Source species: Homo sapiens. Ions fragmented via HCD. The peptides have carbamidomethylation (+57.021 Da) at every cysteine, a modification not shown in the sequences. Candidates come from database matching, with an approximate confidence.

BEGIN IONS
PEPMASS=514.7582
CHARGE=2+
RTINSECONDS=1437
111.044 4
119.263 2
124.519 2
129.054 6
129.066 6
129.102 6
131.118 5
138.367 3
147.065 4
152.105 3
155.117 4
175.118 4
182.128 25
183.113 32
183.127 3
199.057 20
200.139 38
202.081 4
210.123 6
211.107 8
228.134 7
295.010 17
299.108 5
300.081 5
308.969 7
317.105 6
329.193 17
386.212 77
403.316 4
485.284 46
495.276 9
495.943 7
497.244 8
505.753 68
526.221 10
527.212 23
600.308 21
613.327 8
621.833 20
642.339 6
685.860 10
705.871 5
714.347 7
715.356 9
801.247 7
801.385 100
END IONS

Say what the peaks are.
175.118 y1
329.193 y3
386.212 y4
485.284 y5
600.308 y6
714.347 y7
801.385 y8
228.134 b2
210.123 b2-18
211.107 b2-17
526.221 b5-18
527.212 b5-17
200.139 a2
505.753 parent-18^2
202.081 int(SN)

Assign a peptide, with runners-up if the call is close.
QVSNDVGPGR [99%]